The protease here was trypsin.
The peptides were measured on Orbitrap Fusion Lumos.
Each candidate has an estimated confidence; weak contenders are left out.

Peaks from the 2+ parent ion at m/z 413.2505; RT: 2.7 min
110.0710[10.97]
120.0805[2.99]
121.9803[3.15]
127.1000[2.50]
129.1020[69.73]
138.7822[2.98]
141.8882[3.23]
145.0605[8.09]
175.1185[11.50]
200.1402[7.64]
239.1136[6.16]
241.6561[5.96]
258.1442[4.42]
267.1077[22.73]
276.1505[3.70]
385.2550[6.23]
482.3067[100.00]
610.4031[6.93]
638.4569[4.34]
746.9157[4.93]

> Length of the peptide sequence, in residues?
Peptide length = 8 residues.

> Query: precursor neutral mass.
Computed: 824.486 Da. Method: (m/z − 1.00728) × 2.

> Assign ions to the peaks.
y4 at 482.3067; y1 at 175.1185; b2 at 145.0605; AK internal at 200.1402; y5 at 610.4031; y3 at 385.2550; y4++ at 241.6561

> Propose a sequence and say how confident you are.
SGAKPPLR
Reliability: confident

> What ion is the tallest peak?
m/z 482.3067 is identified as y4, representing the last 4 residues (PPLR), charge 1+.

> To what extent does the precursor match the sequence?
Compared with the calculated m/z (413.2507), the error amounts to -0.5 ppm.